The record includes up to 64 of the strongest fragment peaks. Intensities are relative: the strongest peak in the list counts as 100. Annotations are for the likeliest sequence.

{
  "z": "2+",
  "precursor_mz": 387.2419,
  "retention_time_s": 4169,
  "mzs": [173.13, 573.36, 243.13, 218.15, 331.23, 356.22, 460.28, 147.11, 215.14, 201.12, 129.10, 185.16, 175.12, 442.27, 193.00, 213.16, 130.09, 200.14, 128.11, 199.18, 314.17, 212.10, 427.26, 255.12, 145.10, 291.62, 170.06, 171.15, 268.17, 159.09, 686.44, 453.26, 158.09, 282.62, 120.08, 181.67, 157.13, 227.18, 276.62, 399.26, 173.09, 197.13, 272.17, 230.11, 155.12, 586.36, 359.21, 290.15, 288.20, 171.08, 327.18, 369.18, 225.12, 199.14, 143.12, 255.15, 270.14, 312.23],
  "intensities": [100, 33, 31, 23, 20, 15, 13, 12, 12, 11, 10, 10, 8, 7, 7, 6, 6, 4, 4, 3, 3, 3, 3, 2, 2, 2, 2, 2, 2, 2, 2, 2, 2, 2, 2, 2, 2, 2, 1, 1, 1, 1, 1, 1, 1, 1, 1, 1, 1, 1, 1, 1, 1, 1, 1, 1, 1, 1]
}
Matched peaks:
* 147.11 = y1
* 218.15 = y2
* 331.23 = y3
* 460.28 = y4
* 573.36 = y5
* 686.44 = y6
* 201.12 = b2
* 129.10 = y1-H2O
* 130.09 = y1-NH3
* 200.14 = y2-H2O
* 442.27 = y4-H2O
* 173.13 = a2
* 199.18 = int(LL-CO)
* 215.14 = int(LE-CO)
* 225.12 = int(LE-H2O)
* 227.18 = int(LL)
* 243.13 = int(LE)
* 314.17 = int(ELA)
* 356.22 = int(LLE)
* 427.26 = int(LELA)
Leading candidate: SLLELAK (prob. 99%)
Mods: none
Chemical formula: C35H64N8O11
Calculated mass: 772.4695 Da
Cleavages seen: 6 of 6
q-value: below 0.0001
Protein: Uncharacterized protein Rv2229c (Rv2229c, P9WLH3)
Protein positions: 10-16
Protein's organism: Mycobacterium tuberculosis
Measured neutral mass: 772.469 Da
Residues whose order the peaks leave open: none

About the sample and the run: organism=Mycobacterium tuberculosis H37Rv. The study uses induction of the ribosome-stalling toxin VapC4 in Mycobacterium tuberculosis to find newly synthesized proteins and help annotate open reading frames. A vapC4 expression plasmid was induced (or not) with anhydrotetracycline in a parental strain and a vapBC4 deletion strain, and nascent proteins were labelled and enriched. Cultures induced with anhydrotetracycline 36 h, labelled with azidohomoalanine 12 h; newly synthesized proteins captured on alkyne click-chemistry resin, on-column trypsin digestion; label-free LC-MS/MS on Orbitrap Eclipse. The proteins were cleaved with trypsin. MS/MS acquired on Orbitrap Eclipse.